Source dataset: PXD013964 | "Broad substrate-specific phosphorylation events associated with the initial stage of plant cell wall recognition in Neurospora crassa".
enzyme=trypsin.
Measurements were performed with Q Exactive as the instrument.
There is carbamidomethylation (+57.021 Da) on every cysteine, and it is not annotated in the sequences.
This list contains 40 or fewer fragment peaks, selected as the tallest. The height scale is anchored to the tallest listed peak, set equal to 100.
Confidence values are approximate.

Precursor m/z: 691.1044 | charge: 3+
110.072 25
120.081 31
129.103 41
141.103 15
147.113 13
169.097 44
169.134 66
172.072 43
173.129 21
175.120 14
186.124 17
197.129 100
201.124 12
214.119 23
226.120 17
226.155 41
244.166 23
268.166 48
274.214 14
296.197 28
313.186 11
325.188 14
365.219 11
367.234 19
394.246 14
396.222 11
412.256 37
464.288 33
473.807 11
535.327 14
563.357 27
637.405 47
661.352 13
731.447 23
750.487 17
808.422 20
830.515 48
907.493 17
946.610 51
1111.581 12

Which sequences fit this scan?
VPVPAVPAVPVVPVLPKPAPK, 0.99

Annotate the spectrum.
y1-H2O at 129.10, internal PA-CO at 141.10, y1 at 147.11, internal PA at 169.10, a2 at 169.13, b2 at 197.13, y2-H2O at 226.16, y2 at 244.17, internal VPA at 268.17, b3 at 296.20, internal PVPA at 365.22, y7-NH3(2+) at 367.23, y4-H2O at 394.25, y4 at 412.26, b5 at 464.29, y9(2+) at 473.81, internal PAVPAV at 535.33, b6 at 563.36, y6 at 637.41, b8 at 731.45, y7 at 750.49, b9 at 830.52, y9 at 946.61

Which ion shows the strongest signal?
The ion b2 gives the peak at m/z 197.129; it corresponds to the first 2 residues (VP), charge 1+.